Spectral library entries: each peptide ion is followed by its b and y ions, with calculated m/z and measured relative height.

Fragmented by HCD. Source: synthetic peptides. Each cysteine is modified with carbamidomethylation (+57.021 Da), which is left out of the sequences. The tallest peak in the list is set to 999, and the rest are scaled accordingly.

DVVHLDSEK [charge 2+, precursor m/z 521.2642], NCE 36
• 147.113 500 y1
• 215.103 829 b2
• 276.155 80 y2
• 314.171 30 b3
• 363.187 460 y3
• 364.682 999 y6++
• 414.217 320 y7++
• 451.230 360 b4
• 463.751 40 y8++
• 478.214 519 y4
• 564.314 110 b5
• 591.298 819 y5
• 679.341 160 b6
• 728.357 859 y6
• 766.373 80 b7
• 827.426 370 y7
• 895.416 50 b8

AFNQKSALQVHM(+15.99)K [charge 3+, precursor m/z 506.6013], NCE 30
• 147.113 80 y1
• 216.107 20 y3++
• 219.113 310 b2
• 265.641 50 y4++
• 294.148 340 y2
• 329.671 60 y5++
• 333.156 50 b3
• 386.213 90 y6++
• 431.207 380 y3
• 461.214 50 b4
• 465.247 70 y8++
• 494.764 30 b9++
• 529.295 240 y9++
• 530.276 390 y4
• 593.324 130 y10++
• 612.828 30 b11++
• 650.346 999 y11++
• 658.334 370 y5
• 676.341 90 b6
• 723.880 190 y12++
• 747.378 270 b7
• 771.418 130 y6
• 842.455 110 y7
• 860.462 130 b8
• 929.487 290 y8
• 988.521 30 b9
• 1057.582 100 y9

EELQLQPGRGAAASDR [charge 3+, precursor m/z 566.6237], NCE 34
• 175.119 290 y1
• 259.092 180 b2
• 372.177 40 b3
• 479.247 999 y10++
• 519.252 60 y5
• 543.276 450 y11++
• 599.818 729 y12++
• 613.319 30 b5
• 647.311 60 y7
• 663.847 509 y13++
• 720.389 460 y14++
• 762.376 30 b15++
• 784.911 40 y15++

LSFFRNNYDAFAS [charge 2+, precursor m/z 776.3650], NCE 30
• 106.050 80 y1
• 177.087 230 y2
• 201.123 210 b2
• 324.155 90 y3
• 348.192 70 b3
• 395.193 30 y4
• 521.759 40 b8++
• 579.272 390 b9++
• 614.791 180 b10++
• 651.361 60 b5
• 765.404 40 b6
• 879.447 100 b7
• 1042.510 90 b8
• 1157.537 569 b9
• 1204.538 30 y10
• 1228.575 999 b10
• 1351.607 40 y11
• 1375.643 230 b11

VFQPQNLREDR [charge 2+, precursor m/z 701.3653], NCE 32
• 175.119 999 y1
• 247.144 285 b2
• 290.146 571 y2
• 514.268 571 y8++
• 578.297 285 y9++
• 651.831 285 y10++
• 1027.528 285 y8
• 1112.585 285 b9
• 1227.612 571 b10

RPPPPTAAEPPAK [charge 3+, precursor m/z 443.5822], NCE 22
• 147.113 60 y1
• 176.111 190 b3++
• 206.631 40 y4++
• 218.150 10 y2
• 224.637 220 b4++
• 254.161 999 b2
• 273.163 70 b5++
• 306.671 10 y6++
• 315.203 50 y3
• 323.687 80 b6++
• 342.190 40 y7++
• 351.214 140 b3
• 359.206 50 b7++
• 394.724 90 b8++
• 412.255 819 y4
• 441.240 40 y9++
• 448.267 40 b4
• 459.246 30 b9++
• 489.766 120 y10++
• 538.293 350 y11++
• 541.298 160 y5
• 612.335 380 y6
• 646.367 120 b6
• 683.372 350 y7
• 717.404 110 b7
• 784.420 190 y8
• 788.441 40 b8
• 881.473 130 y9

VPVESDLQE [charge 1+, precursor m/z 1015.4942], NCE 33
• 197.128 709 b2
• 276.119 190 y2
• 296.197 250 b3
• 389.203 30 y3
• 425.239 470 b4
• 512.271 150 b5
• 627.298 999 b6
• 720.305 40 y6
• 740.383 290 b7
• 868.441 170 b8
• 916.426 150 y8

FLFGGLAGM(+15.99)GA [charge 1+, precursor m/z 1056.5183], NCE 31
• 261.160 949 b2
• 294.112 999 y3
• 351.133 709 y4
• 408.228 150 b3
• 422.170 899 y5
• 465.250 140 b4
• 522.271 839 b5
• 535.254 180 y6
• 592.276 220 y7
• 635.355 350 b6
• 649.297 290 y8
• 706.392 260 b7
• 763.414 230 b8
• 796.366 230 y9
• 910.449 140 b9

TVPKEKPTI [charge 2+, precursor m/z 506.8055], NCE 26
• 201.123 130 b2
• 330.202 20 y3
• 406.747 999 y7++
• 456.282 10 y8++
• 587.340 20 y5
• 715.435 10 y6
• 812.488 310 y7

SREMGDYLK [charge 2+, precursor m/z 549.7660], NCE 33
• 147.113 330 y1
• 244.140 20 b2
• 260.197 120 y2
• 338.640 30 b6++
• 373.183 20 b3
• 423.260 100 y3
• 504.223 20 b4
• 561.245 20 b5
• 595.309 20 y5
• 676.272 999 b6
• 726.349 20 y6
• 839.335 629 b7
• 855.392 30 y7
• 952.419 240 b8